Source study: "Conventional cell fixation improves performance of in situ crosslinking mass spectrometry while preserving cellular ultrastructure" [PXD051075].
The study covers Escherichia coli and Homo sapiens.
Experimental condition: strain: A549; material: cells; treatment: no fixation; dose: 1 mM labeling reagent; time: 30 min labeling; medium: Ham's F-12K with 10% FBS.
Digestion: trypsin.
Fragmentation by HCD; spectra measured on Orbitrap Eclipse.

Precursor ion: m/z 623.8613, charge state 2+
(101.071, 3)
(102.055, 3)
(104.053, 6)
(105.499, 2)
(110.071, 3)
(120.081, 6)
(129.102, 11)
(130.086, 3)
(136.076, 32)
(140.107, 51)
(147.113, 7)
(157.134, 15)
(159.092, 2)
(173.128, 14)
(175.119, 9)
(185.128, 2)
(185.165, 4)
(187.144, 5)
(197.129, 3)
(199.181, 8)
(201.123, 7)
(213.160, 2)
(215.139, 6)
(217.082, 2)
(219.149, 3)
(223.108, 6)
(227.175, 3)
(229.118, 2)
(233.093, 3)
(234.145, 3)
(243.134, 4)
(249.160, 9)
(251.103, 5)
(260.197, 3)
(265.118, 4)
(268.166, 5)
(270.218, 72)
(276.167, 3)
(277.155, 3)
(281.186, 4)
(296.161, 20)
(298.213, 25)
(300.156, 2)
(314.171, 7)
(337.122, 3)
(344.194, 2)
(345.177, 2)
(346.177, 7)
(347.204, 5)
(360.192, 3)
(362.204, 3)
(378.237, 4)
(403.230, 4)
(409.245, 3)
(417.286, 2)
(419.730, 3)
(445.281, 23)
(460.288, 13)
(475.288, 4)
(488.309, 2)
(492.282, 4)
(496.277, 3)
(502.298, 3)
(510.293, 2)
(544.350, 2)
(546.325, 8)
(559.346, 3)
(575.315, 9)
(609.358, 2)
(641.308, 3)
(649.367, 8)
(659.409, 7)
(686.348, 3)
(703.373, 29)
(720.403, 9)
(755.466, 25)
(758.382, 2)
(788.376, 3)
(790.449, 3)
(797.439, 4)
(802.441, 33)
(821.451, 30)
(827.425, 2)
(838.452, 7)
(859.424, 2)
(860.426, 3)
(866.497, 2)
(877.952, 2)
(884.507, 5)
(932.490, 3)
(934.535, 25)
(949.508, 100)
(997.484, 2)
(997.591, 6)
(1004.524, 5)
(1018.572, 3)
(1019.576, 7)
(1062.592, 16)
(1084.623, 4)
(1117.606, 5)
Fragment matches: 949.508 is y_8 | 270.218 is a_2 | 802.441 is y_7 | 703.373 is y_6 | 298.213 is b_2 | 445.281 is b_3 | 1062.592 is y_9 | 157.134 is a_1 | 460.288 is y_4 | 575.315 is y_5 | 175.119 is y_1 | 201.123 is internal DL-CO | 120.081 is imm. F | 347.204 is y_3 | 281.186 is b_2-NH3 | 101.071 is imm. Q | 686.348 is y_6-NH3 | 932.490 is y_8-NH3 | 276.167 is y_2 | 417.286 is a_3 | 544.350 is b_4 | 185.128 is internal LA | 300.156 is internal DLA | 229.118 is internal DL
Best candidate: K(+56.03)LFVQDLATR
Posterior probability: 0.90
PTMs: propionylation on K1
Precursor error: -0.1 ppm
Explained intensity: 45%
Bond coverage: 9 of 9
Observed mass: 1245.708 Da